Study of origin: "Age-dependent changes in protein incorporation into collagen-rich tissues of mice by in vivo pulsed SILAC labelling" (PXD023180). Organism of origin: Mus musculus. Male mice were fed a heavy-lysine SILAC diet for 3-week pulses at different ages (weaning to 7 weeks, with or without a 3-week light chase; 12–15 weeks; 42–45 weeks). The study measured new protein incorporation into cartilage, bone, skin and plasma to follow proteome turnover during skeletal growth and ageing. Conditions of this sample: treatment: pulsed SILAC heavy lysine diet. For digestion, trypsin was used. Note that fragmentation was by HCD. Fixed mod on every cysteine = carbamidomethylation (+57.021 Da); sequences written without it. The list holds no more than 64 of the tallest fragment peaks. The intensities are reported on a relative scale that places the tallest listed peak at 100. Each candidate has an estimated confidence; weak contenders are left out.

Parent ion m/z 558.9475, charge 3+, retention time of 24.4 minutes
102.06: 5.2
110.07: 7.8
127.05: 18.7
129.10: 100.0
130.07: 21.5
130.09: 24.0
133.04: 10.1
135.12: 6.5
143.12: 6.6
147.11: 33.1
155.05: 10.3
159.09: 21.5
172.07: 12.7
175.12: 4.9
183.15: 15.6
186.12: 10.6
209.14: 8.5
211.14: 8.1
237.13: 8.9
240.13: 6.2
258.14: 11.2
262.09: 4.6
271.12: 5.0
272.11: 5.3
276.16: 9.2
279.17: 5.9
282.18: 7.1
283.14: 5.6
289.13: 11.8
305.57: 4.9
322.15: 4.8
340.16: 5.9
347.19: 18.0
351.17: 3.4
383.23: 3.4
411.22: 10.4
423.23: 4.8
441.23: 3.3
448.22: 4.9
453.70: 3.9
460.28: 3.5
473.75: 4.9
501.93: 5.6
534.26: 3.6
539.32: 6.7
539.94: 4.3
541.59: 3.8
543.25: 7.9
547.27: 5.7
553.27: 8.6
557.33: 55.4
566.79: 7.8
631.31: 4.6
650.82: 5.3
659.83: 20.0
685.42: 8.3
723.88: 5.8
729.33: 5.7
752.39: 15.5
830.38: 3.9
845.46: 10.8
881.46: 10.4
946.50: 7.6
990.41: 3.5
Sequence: GNGKGEWTCKPIAEK, confident, 99%
Monoisotopic mass: 1673.8195 Da; Precursor mass error: +0.7 ppm; Intensity explained: 77%; Bonds covered: 14 of 14; Protein: Fibronectin (Fn1, P11276); Taxon: Mus musculus; Observed mass: 1673.821 Da; Specificity: one end was not made by the enzyme
Ions assigned:
- y1-H2O, 129.10
- y5, 557.33
- y1, 147.11
- y1-NH3, 130.09
- immonium W, 159.09
- y11++, 659.83
- y3, 347.19
- int PI-CO, 183.15
- y13++, 752.39
- b2, 172.07
- int CK, 289.13
- y2-H2O, 258.14
- y7, 845.46
- int GK, 186.12
- int PIAE, 411.22
- b2-NH3, 155.05
- immonium C(cam), 133.04
- y2, 276.16
- precursor-NH3+++, 553.27
- y6, 685.42
- int PI, 211.14
- b6, 543.25
- y9++, 566.79
- y8, 946.50
- int PIA, 282.18
- y5-H2O, 539.32
- y5++, 279.17
- b4-NH3, 340.16
- y12++, 723.88
- b7, 729.33
- y13+++, 501.93
- y11-H2O++, 650.82
- immonium E, 102.06
- y8++, 473.75
- y7++, 423.23
- int TC, 262.09
- y10++, 631.31
- y14+++, 539.94
- b8, 830.38
- b9, 990.41
- y4, 460.28